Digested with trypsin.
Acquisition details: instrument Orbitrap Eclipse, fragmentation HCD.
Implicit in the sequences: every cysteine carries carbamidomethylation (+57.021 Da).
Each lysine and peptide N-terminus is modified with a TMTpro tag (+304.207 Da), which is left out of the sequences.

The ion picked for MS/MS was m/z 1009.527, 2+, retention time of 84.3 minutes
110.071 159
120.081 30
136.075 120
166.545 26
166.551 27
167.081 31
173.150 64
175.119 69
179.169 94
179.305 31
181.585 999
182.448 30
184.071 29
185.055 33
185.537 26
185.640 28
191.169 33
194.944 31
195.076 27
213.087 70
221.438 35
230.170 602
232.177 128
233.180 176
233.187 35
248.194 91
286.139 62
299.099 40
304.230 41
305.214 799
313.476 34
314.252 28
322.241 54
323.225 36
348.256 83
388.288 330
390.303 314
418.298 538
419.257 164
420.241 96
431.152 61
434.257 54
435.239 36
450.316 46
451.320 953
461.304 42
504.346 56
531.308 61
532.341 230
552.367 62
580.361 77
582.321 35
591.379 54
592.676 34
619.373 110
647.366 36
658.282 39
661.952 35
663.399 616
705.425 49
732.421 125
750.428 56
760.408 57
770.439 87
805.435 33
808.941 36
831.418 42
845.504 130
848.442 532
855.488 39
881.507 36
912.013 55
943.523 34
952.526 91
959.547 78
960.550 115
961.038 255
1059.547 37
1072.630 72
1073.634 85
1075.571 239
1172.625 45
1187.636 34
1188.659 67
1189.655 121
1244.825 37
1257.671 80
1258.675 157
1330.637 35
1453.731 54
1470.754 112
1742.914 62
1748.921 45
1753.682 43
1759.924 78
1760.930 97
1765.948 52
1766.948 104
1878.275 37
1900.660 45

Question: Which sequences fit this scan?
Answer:
- LNSNDINIS[+79.9663]PDK	99%

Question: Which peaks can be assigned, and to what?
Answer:
y1	451.320
intact tag	305.214
y3	663.399
b1	418.298
b5	848.442
a1	390.303
b7	1075.571
b2	532.341
y5-H3PO4	845.504
y4-H3PO4	732.421
b3	619.373
y7-H3PO4+i	1073.634
b9-H3PO4	1257.671
y6-H3PO4	959.547
y7-H3PO4	1072.630
b8	1188.659
NSND internal	431.152
a2	504.346
a3	591.379
b5-NH3	831.418
b6-H2O	943.523

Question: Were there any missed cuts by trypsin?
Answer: No missed cleavages.

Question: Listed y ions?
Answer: y1 and y3.